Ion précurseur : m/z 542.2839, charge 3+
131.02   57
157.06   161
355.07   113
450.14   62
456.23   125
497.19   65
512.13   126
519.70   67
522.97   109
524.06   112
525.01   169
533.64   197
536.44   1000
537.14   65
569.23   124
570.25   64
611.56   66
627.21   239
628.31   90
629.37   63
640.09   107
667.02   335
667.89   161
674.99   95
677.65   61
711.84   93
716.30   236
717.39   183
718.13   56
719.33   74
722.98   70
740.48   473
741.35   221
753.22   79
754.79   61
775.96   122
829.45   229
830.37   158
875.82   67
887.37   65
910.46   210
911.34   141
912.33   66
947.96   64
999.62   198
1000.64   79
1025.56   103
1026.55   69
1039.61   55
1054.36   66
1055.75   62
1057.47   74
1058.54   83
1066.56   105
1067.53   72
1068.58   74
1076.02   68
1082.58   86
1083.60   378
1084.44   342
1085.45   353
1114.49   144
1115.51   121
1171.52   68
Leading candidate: EFAFDLGLFITHSK (0.99)
Modified residues: none; Chemical formula: C78H113N17O21; Precursor mass error: +0.1 ppm; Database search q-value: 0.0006; Source protein: 5'-3' exoribonuclease 1 (XRN1, P22147); Location: 435-448; Protein's organism: Saccharomyces cerevisiae; Precursor neutral mass: 1623.830 Da; Order not shown by the fragments: E1-F2, A3-F4, L6-G7, H12-S13
Ions assigned: {"536.44": "parent-H2O^3", "740.48": "z13^2 or c6", "667.02": "z12^2", "627.21": "c5", "716.30": "z6", "829.45": "z7", "910.46": "c8", "999.62": "z9", "1114.49": "z10", "512.13": "c4", "456.23": "z4", "569.23": "z5", "355.07": "z3", "674.99": "y12^2", "1057.47": "c9", "131.02": "z1"}

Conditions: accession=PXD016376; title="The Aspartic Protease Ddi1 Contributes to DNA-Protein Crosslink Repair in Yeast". The material is from Saccharomyces cerevisiae. Recorded for this sample: material: chromatin fraction. The digesting enzyme was trypsin. Spectra were recorded on Orbitrap Fusion using EThcD fragmentation. Expect fragment mass errors of up to 0.5 m/z.